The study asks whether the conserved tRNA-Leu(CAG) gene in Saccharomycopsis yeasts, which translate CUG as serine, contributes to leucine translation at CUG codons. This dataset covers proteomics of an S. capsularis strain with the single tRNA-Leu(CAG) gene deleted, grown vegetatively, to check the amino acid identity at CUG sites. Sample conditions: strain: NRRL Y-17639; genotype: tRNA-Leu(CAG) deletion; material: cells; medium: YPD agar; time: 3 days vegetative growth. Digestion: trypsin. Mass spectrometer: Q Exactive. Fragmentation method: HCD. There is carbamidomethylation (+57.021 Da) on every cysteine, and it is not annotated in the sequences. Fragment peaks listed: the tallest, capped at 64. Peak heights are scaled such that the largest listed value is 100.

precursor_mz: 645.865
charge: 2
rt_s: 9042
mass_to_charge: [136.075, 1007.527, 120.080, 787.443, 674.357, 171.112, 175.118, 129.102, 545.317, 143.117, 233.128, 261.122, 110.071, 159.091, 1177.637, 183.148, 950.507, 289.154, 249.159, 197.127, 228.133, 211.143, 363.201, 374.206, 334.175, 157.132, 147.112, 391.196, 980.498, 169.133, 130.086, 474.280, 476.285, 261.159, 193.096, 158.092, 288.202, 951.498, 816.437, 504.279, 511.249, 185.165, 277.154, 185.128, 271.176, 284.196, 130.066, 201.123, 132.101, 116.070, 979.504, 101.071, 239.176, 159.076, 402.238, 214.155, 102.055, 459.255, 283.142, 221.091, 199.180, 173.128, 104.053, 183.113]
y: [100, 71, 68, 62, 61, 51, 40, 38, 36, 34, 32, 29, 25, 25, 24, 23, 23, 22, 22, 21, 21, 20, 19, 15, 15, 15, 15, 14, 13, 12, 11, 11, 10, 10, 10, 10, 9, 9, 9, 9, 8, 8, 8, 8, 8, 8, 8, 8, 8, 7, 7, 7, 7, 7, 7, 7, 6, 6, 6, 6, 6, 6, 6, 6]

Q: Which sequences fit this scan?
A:
* IGLGYIEAWLR | 99%

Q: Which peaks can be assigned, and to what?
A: 175.118 = y1; 288.202 = y2; 474.280 = y3; 545.317 = y4; 674.357 = y5; 787.443 = y6; 950.507 = y7; 1007.527 = y8; 1177.637 = y10; 171.112 = b2; 284.196 = b3; 504.279 = b5; 158.092 = y1-NH3; 271.176 = y2-NH3; 143.117 = a2; 476.285 = a5; 193.096 = int(GY-CO); 221.091 = int(GY); 228.133 = int(GLG); 249.159 = int(YI-CO); 277.154 = int(YI); 334.175 = int(LGY); 391.196 = int(GLGY); 102.055 = imm. E; 136.075 = imm. Y; 159.091 = imm. W

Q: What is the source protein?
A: Malate synthase (DASC09_033180, A0AAV5QMI8, Saccharomycopsis crataegensis), residues 436 to 446.

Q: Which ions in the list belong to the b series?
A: b2, b3 and b5.

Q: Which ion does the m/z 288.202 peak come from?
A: m/z 288.202: y2, the last 2 residues (LR), charge 1+.